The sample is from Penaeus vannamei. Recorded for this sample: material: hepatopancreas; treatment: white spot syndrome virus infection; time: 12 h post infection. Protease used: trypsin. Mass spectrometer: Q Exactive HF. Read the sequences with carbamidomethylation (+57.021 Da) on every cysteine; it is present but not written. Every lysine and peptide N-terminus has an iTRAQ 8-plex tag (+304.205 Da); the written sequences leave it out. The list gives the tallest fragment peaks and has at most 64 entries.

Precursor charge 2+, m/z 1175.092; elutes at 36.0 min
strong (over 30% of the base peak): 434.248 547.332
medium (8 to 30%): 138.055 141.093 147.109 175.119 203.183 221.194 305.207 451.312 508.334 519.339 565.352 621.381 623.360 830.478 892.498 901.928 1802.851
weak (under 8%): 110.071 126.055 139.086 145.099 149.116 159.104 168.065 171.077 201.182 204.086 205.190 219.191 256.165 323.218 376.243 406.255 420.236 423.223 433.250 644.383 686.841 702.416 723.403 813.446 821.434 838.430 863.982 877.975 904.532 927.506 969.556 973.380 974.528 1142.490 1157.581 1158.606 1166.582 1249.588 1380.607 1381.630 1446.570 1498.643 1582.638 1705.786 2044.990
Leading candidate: ELPPLDMGSCDQHNK (0.99)
Theoretical neutral mass: 2348.1714 Da
Explained intensity: 46%
Backbone bonds with an ion: 9 of 14
Organism: Penaeus vannamei
Precursor neutral mass: 2348.169 Da
Termini: one end was not made by the enzyme
Marked peaks:
  110.071 imm(H)
  406.255 a1+
  423.223 PPLD internal
  434.248 b1+
  451.312 y1+
  519.339 a2+
  547.332 b2+
  565.352 y2+
  644.383 b3+
  702.416 y3+
  813.446 y4-NH3+
  830.478 y4+
  901.928 y13++
  927.506 y5-H2O+
  969.556 b6+
  1166.582 precursor-NH3++
  1249.588 y8+
  1380.607 y9+
  1705.786 y12+
  1802.851 y13+